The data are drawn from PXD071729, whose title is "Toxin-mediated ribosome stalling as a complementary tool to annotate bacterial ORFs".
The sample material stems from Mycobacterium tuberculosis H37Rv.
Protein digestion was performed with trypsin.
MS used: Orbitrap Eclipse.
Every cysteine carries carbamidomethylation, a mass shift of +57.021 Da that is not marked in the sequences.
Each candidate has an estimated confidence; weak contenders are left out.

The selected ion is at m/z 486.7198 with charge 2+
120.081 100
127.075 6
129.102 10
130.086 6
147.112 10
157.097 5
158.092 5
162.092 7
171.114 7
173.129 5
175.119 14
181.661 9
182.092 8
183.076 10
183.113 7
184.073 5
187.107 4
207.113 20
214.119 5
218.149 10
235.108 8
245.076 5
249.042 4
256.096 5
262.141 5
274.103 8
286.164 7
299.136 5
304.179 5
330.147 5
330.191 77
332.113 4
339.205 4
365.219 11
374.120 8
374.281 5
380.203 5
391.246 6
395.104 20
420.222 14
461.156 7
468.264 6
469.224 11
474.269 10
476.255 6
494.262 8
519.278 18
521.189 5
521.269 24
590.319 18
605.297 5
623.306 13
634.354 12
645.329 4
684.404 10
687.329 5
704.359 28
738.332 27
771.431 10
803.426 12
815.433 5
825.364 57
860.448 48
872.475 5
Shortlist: {"FSDEEFAK": 0.99}
Chemical formula: C44H61N9O16
Calculated monoisotopic mass: 971.4236 Da
Explained intensity: 38%
Bond coverage: 7 of 7
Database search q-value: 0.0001
Protein match: Cholesterol oxidase (choD, P9WMV9)
Protein positions: 39-46
Measured neutral mass: 971.425 Da
Order not shown by the fragments: none
Peak labels: 147.112 is y1, 218.149 is y2, 365.219 is y3, 494.262 is y4, 623.306 is y5, 738.332 is y6, 825.364 is y7, 235.108 is b2, 129.102 is y1-H2O, 130.086 is y1-NH3, 476.255 is y4-H2O, 605.297 is y5-H2O, 207.113 is a2, 374.120 is int. DEE, 461.156 is int. SDEE, 521.189 is int. DEEF, 120.081 is Imm-F
Likely interfering peptide: IGVNAGSLDK/2 at m/z 487.27, with 171.114 is b2, 262.141 is y2, 519.278 is y5, 590.319 is y6, 704.359 is y7, 803.426 is y8, 860.448 is y9